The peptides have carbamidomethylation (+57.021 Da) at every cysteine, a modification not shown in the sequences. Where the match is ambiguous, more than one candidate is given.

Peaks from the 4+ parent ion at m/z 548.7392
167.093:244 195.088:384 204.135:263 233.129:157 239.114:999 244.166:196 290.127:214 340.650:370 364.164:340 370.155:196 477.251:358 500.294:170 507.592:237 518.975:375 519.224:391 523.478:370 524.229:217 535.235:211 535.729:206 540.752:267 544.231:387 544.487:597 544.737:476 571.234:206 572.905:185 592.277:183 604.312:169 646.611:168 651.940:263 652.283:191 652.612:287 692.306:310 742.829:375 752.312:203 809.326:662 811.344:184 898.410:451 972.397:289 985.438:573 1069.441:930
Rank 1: THMNSHTGEKPYGCDLCGK
Posterior probability: 99%
PTMs: only the fixed ones
Chemical formula: C89H138N28O31S3
Theoretical neutral mass: 2190.9245 Da
Mass error: +1.5 ppm
Intensity explained: 59%
Cleavages seen: 14 of 18
Taxon: Homo sapiens
Order not shown by the fragments: N4-S5, G8-K10, G18-K19
What each peak is: 204.135 is y2; 239.114 is b2; 364.164 is y3; 370.155 is b3; 477.251 is y4; 523.478 is y18++++; 535.235 is y9++; 544.231 is parent-H2O++++; 544.487 is parent-NH3++++; 544.737 is parent-NH3++++ iso1; 571.234 is b5; 592.277 is y5; 651.940 is y17+++; 692.306 is b12++; 742.829 is y13++; 752.312 is y6; 809.326 is b7; 811.344 is y14++; 972.397 is y8; 1069.441 is y9

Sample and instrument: Sample: Homo sapiens. Recorded for this sample: strain: U2OS; treatment: untreated; time: 0 h; extract: His10-SUMO-2 conjugate purification (denaturing). The protease used was trypsin. Fragmentation: HCD.